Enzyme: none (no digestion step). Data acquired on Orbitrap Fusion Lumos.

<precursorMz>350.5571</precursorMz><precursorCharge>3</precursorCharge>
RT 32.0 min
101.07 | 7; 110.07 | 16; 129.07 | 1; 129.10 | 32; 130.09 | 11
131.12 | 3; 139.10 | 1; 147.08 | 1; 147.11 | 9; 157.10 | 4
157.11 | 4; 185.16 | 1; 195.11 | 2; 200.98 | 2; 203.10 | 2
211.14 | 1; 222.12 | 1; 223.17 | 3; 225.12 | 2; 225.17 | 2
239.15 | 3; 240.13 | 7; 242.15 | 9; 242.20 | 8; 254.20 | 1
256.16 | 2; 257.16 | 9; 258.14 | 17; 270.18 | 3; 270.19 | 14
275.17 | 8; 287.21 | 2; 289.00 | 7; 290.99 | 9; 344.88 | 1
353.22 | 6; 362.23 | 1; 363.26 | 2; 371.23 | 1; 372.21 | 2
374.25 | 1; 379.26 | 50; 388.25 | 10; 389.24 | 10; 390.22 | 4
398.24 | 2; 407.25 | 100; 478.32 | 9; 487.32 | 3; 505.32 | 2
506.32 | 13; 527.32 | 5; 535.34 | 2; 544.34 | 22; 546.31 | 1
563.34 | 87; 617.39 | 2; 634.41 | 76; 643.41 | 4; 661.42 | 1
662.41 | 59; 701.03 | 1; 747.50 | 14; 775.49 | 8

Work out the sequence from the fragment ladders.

The 3+ precursor ion, m/z 350.5571, has neutral mass 1048.649 Da.

y series, read from the C-terminus, beginning at water plus a proton (19.018):
y1 147.11: +128.09 = K
y2 275.17: +128.06 = Q
y3 388.25: +113.08 = L/I
y4 487.32: +99.07 = V
y5 544.34: +57.02 = G
y6 643.41: +99.07 = V
The whole peptide (MH+) lies 406.25 above the last y ion, matching a gap, not read here

Reading the b ions from the N-terminus, with a proton (1.007) as the start:
b2 270.19: +269.18 = a gap, perhaps L/I + R
b3 407.25: +137.06 = H
b4 506.32: +99.07 = V
b5 563.34: +57.02 = G
b6 662.41: +99.07 = V
b7 775.49: +113.08 = L/I
Whole peptide (MH+, less water) minus the last b ion: 256.16 = a gap, perhaps K + Q

Partial sequence: <269.18>HVGVLQK. L = Leu or Ile.

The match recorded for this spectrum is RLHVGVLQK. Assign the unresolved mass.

Gap 269.18 -> RL (269.185)
Its calculated mass is 1048.651 Da, and the precursor gives 1048.649.

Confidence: very high
Peaks accounted for: {"Q immonium": 101.07, "H immonium": 110.07, "y1-H2O": 129.10, "y1-NH3": 130.09, "y1": 147.11, "internal VG": 157.10, "internal LQ": 242.15, "a2": 242.20, "internal VGV": 256.16, "y2-H2O": 257.16, "y2-NH3": 258.14, "internal GVL": 270.18, "b2": 270.19, "y2": 275.17, "parent-NH3^3": 344.88, "y3-NH3": 371.23, "a3": 379.26, "y3": 388.25, "b3-H2O": 389.24, "b3-NH3": 390.22, "internal GVLQ": 398.24, "b3": 407.25, "a4": 478.32, "y4": 487.32, "b4": 506.32, "y5-NH3": 527.32, "a5": 535.34, "y5": 544.34, "b5-NH3": 546.31, "b5": 563.34, "a6": 634.41, "y6": 643.41, "b6": 662.41, "a7": 747.50, "b7": 775.49}